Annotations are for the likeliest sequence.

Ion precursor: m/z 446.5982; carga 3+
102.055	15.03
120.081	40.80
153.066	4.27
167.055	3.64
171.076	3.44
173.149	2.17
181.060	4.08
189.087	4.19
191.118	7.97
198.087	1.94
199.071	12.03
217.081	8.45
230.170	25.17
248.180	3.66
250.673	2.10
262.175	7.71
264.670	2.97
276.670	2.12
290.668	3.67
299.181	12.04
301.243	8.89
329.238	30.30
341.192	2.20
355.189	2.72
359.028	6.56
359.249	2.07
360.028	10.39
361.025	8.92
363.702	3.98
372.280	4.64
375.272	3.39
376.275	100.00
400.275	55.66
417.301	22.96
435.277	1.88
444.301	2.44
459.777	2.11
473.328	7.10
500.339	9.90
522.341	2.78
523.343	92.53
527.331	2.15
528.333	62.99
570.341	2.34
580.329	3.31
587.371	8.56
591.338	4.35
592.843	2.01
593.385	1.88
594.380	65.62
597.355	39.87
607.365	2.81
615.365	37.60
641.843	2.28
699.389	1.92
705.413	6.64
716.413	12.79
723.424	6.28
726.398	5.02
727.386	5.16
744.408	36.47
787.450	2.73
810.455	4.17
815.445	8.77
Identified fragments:
376.275: y1 +K[+229.1629]
523.343: y2 +F
262.175: y2^2
594.380: y3 +A
723.424: y4 +E
810.455: y5 +S
329.238: b1 +[+229.1629]-V
400.275: b2 +A
528.333: b3 +Q
615.365: b4 +S
744.408: b5 +E
815.445: b6 +A
359.249: y1-NH3
705.413: y4-H2O
597.355: b4-H2O
726.398: b5-H2O
727.386: b5-NH3
301.243: a1
372.280: a2
500.339: a3
587.371: a4
716.413: a5
787.450: a6
189.087: internal SE-CO
199.071: internal SE-H2O
217.081: internal SE
102.055: E immonium
120.081: F immonium
230.170: whole tag
Suggested sequence: [+229.1629]-VAQSEAFK[+229.1629] (0.99)
Mods: a TMT 6/10/11-plex tag on the N-terminus and a TMT 6/10/11-plex tag on K8 | Formula: C55[13C]8H102N12[15N]2O17 | Calculated mass: 1336.7756 Da | Bond coverage: 7 of 7 | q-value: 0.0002 | Protein match: Putative fatty acid binding protein (CTHT_0038410, G0S8K5) | Position in protein: 2-9 | Protein's organism: Chaetomium thermophilum | Order not fixed by the main ion series: none

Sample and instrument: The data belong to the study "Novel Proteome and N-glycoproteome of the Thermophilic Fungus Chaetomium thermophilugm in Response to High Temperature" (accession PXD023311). Sample organism: Thermochaetoides thermophila. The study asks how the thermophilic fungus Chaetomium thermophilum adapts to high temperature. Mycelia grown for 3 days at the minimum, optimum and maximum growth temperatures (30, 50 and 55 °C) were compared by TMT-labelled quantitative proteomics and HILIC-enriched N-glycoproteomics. The peptides come from proteins digested with trypsin. How were the spectra acquired? On Q Exactive Plus, using HCD.